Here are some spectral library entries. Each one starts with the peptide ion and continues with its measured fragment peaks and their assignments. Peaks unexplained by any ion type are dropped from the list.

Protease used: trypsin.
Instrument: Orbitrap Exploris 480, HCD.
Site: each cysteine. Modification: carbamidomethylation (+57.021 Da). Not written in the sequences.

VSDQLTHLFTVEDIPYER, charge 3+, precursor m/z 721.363
- 110.070=21 (immonium H)
- 120.080=62 (immonium F)
- 136.075=43 (immonium Y)
- 158.092=7 (y1-NH3+)
- 159.112=21 (a2+)
- 173.127=15 (TV-CO internal)
- 175.118=38 (y1+)
- 183.112=7 (TV-H2O internal)
- 183.148=13 (IP-CO internal)
- 187.106=21 (b2+)
- 197.127=8 (LT-H2O internal)
- 201.122=20 (TV internal)
- 211.142=10 (IP internal)
- 215.138=20 (LT internal)
- 217.080=9 (ED-CO internal)
- 229.117=8 (VE internal)
- 244.092=13 (DQ internal)
- 245.075=8 (ED internal)
- 282.641=18 (y4++)
- 284.122=10 (b3-H2O+)
- 344.142=7 (VED internal)
- 352.196=7 (LTH internal)
- 467.222=9 (y3+)
- 547.249=12 (y4-NH3+)
- 562.785=6 (b10-H2O++)
- 564.273=100 (y4+)
- 659.340=7 (y5-H2O+)
- 677.356=46 (y5+)
- 781.374=10 (b7+)
- 792.384=30 (y6+)
- 894.465=14 (b8+)
- 903.425=10 (y7-H2O+)
- 921.428=40 (y7+)
- 988.474=8 (y16++)
- 1020.497=16 (y8+)
- 1023.495=7 (y17-NH3++)
- 1031.999=7 (y17++)
- 1041.519=16 (b9+)
- 1103.530=8 (y9-H2O+)
- 1121.539=19 (y9+)
- 1124.557=19 (b10-H2O+)
- 1142.580=13 (b10+)
- 1224.627=6 (b11-NH3+)
- 1268.610=20 (y10+)
- 1381.698=10 (y11+)
- 1485.721=9 (b13+)
Posterior probability: 99%

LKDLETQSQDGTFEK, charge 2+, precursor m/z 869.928
- 120.081=8 (immonium F)
- 129.102=100 (y1-H2O+)
- 130.087=7 (y1-NH3+)
- 147.113=14 (y1+)
- 201.123=5 (DL-CO internal)
- 225.161=3 (b2-NH3+)
- 229.117=5 (DL internal)
- 230.114=2 (TQ internal)
- 242.186=17 (b2+)
- 244.129=3 (KD internal)
- 249.122=2 (TF internal)
- 258.146=9 (y2-H2O+)
- 276.156=8 (y2+)
- 277.119=2 (FE internal)
- 339.202=5 (b3-H2O+)
- 357.213=22 (b3+)
- 358.160=3 (DLE internal)
- 423.222=9 (y3+)
- 442.302=4 (a4+)
- 459.204=2 (DLET internal)
- 470.294=4 (b4+)
- 486.256=5 (KDLE internal)
- 524.269=4 (y4+)
- 563.280=2 (y5-H2O+)
- 571.341=2 (a5+)
- 581.292=23 (y5+)
- 599.343=6 (b5+)
- 696.317=10 (y6+)
- 700.387=3 (b6+)
- 804.383=2 (y14-H2O++)
- 804.881=3 (y14-NH3++)
- 807.347=3 (y7-NH3+)
- 813.387=12 (y14++)
- 824.378=5 (y7+)
- 828.448=3 (b7+)
- 861.418=7 (precursor-NH3++)
- 893.396=3 (y8-H2O+)
- 911.409=21 (y8+)
- 915.471=2 (b8+)
- 1021.455=4 (y9-H2O+)
- 1022.429=6 (y9-NH3+)
- 1039.457=10 (y9+)
- 1043.533=3 (b9+)
- 1122.499=2 (y10-H2O+)
- 1123.483=4 (y10-NH3+)
- 1140.517=33 (y10+)
- 1158.552=3 (b10+)
- 1251.540=5 (y11-H2O+)
- 1269.557=22 (y11+)
- 1298.609=2 (b12-H2O+)
- 1316.621=2 (b12+)
- 1365.621=2 (y12-NH3+)
- 1382.641=13 (y12+)
- 1480.629=5 (y13-NH3+)
- 1497.668=29 (y13+)
- 1592.739=2 (b14+)
Posterior probability: 99%